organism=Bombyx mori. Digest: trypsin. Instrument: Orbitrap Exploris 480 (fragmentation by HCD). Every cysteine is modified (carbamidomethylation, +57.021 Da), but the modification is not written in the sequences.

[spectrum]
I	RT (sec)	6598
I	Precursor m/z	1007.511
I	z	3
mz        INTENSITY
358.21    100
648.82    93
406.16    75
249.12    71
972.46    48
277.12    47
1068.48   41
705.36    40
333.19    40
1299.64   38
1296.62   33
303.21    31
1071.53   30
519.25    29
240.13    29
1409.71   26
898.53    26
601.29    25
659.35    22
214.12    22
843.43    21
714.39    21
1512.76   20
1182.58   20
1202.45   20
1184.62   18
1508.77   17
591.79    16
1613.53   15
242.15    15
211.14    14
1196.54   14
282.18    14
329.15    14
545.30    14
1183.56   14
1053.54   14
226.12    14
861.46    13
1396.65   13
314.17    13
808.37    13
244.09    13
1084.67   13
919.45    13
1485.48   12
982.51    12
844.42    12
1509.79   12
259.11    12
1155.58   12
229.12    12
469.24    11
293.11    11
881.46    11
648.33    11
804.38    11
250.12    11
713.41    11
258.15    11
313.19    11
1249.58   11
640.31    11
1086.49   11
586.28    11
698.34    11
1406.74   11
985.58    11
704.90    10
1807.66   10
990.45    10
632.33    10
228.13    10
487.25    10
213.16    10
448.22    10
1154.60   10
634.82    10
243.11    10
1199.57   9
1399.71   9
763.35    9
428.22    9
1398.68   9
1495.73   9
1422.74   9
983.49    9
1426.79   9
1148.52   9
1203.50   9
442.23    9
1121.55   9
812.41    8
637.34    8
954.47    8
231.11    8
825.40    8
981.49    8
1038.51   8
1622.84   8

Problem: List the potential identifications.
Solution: {"PIASLDHFTAENLVNVDLVEEINEPGGK": "99%"}

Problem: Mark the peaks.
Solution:
mz,ion
211.14,b2
213.16,int LV
214.12,int VN
228.13,int NL
229.12,int LD
231.11,int FT-H2O
244.09,int EN
249.12,int FT
282.18,b3
313.19,int VNV
329.15,int NVD
358.21,y4
428.22,int AENL
442.23,int NVDL
469.24,y5-H2O
487.25,y5
591.79,b11^2+
601.29,y6
640.31,b12-NH3^2+
648.82,b12^2+
705.36,b13^2+
714.39,y7
825.40,y8-H2O
843.43,y8
861.46,b16^2+
881.46,b8
954.47,y9-H2O
972.46,y9
982.51,b9
1053.54,b10
1071.53,y10
1182.58,b11
1184.62,y11
1296.62,b12
1299.64,y12
1409.71,b13
1495.73,y14-NH3
1508.77,b14
1512.76,y14
1622.84,b15

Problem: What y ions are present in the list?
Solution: y4, y5, y6, y7, y8, y9, y10, y11, y12 and y14.

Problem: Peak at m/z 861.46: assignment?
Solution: You are looking at b16^2+ at m/z 861.46, which corresponds to the first 16 residues (PIASLDHFTAENLVNV), charge 2+.